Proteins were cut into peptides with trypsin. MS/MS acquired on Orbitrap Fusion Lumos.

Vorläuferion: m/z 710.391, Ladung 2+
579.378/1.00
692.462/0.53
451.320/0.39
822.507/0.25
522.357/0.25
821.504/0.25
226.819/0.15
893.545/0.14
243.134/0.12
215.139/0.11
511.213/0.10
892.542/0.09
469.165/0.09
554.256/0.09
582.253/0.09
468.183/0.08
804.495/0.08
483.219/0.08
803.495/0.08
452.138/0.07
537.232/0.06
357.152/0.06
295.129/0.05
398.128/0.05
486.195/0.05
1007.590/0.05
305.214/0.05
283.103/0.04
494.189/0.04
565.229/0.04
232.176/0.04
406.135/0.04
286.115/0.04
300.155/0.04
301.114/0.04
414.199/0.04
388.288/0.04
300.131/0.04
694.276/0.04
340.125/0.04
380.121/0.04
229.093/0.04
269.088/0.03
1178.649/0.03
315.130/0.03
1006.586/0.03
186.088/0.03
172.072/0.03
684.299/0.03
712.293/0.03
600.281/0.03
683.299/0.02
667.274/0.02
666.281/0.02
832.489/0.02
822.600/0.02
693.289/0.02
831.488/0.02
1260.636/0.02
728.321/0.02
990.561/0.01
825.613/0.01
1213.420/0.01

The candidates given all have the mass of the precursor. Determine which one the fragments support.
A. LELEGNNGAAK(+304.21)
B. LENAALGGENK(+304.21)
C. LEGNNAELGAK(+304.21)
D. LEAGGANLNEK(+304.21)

Choose C, LEGNNAELGAK(+304.21).

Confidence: 99%
Identified fragments:
m/z 172.072: internal GN
m/z 186.088: internal NA
m/z 215.139: a_2
m/z 229.093: internal NN
m/z 243.134: b_2
m/z 283.103: internal EGN-H2O
m/z 286.115: internal GNN
m/z 300.131: internal NNA
m/z 300.155: b_3
m/z 301.114: internal EGN
m/z 305.214: whole tag
m/z 315.130: internal NAE
m/z 357.152: internal GNNA
m/z 414.199: b_4
m/z 451.320: y_1
m/z 511.213: b_5-NH3
m/z 522.357: y_2
m/z 579.378: y_3
m/z 582.253: b_6-NH3
m/z 692.462: y_4
m/z 728.321: b_7
m/z 803.495: y_5-H2O
m/z 804.495: y_5-H2O M+1
m/z 821.504: y_5
m/z 822.507: y_5 M+1
m/z 892.542: y_6
m/z 1006.586: y_7